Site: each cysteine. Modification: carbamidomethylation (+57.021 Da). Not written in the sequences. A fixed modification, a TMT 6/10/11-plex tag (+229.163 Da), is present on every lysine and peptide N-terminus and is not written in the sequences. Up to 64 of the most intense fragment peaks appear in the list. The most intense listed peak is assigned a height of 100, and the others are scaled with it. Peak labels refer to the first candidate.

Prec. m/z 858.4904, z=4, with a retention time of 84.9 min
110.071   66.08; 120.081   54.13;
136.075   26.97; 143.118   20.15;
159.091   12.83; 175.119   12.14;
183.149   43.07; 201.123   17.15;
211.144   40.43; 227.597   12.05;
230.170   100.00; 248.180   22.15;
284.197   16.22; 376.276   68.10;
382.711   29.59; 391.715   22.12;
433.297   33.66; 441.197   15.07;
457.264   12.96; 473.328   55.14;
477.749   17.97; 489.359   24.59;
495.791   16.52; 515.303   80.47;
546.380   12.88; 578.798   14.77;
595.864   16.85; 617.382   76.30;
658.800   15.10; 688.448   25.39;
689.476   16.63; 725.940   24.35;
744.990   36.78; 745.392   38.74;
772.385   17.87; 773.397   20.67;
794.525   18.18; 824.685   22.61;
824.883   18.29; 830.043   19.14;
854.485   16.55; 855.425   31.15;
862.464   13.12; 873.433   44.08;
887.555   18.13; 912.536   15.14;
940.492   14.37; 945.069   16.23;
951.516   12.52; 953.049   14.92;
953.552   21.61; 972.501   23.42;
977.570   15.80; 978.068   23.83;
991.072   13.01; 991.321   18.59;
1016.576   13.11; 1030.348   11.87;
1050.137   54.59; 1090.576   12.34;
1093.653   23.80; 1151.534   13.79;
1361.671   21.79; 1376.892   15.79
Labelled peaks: 376.276 y1 +K, 489.359 y2 +L, 689.476 y4 +TV, 688.448 y8++, 744.990 y9++ +L, 794.525 y10++ +V, 830.043 y11++ +A, 887.555 y12++ +D, 945.069 y13++ +D, 1050.137 y15++ +PL, 1093.653 y16++ +S, 515.303 b3 +GEV, 772.385 b5 +PC, 873.433 b6 +T, 972.501 b7 +V, 855.425 b6-H2O, 284.197 internal-AVL, 441.197 internal-PLDD, 230.170 cleaved tag
Suggested sequence: GEVPCTVTTASPLDDAVLSELKTVLK
Assignment confidence: 99%
PTMs: only the fixed ones; Calculated monoisotopic mass: 3429.9249 Da; Error: +2.2 ppm; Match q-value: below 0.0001; Protein's organism: Mus musculus; Observed mass: 3429.932 Da; Residues whose order the peaks leave open: G1-V3, P4-C5, T8-A10, P12-L13, S19-K22, T23-V24

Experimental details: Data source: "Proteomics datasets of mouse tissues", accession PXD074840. Organism: Mus musculus. Conditions of this sample: strain: C57BL/6N; sex: male and female mixed in TMT set. Protein digestion was performed with trypsin. Measured on Orbitrap Exploris 240 (HCD).